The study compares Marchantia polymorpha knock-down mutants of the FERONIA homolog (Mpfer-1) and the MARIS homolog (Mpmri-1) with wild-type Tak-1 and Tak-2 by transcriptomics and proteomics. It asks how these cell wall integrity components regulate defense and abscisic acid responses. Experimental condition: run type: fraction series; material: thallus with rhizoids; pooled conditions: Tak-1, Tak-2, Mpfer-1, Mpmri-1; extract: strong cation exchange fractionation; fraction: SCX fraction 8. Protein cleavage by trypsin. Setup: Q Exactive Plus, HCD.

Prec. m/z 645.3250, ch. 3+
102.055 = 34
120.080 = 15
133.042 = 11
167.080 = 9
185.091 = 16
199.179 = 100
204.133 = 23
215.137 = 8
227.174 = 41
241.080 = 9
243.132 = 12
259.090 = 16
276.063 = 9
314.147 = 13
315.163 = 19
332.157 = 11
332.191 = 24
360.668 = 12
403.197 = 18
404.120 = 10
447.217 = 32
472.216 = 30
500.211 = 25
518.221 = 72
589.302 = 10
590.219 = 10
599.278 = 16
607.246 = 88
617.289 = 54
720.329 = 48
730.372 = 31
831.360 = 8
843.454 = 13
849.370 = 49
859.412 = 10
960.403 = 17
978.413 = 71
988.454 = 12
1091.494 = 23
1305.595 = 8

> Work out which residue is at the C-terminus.
K, lysine.

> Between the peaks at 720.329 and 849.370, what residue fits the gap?
Gap 129.041: glutamate (E), residue mass 129.043.

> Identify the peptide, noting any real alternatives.
LLPSFADVIEEIC(cam)DQGK (prob. 0.99)

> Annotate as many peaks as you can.
- imm. E, 102.06
- imm. F, 120.08
- imm. C(cam), 133.04
- int. PS-H2O, 167.08
- int. PS, 185.09
- a_2, 199.18
- y_2, 204.13
- int. IE-CO, 215.14
- b_2, 227.17
- int. EE-H2O, 241.08
- int. IE, 243.13
- int. EE, 259.09
- int. C(cam)D, 276.06
- int. PSF-H2O, 314.15
- y_3-NH3, 315.16
- int. PSF, 332.16
- y_3, 332.19
- y_6(2+), 360.67
- int. PSFA, 403.20
- int. C(cam)DQ, 404.12
- y_4, 447.22
- int. PSFAD, 518.22
- y_5-NH3, 590.22
- y_5, 607.25
- int. PSFADV, 617.29
- y_6, 720.33
- y_7-H2O, 831.36
- b_8, 843.45
- y_7, 849.37
- y_8-H2O, 960.40
- y_8, 978.41
- y_9, 1091.49
- y_11, 1305.60

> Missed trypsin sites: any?
Zero missed sites.

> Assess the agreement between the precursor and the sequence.
The theoretical value, m/z 645.3240, yields a relative error of +1.5 ppm.

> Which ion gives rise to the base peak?
For m/z 199.179, the assignment is a_2: the first 2 residues (LL), charge 1+, minus CO.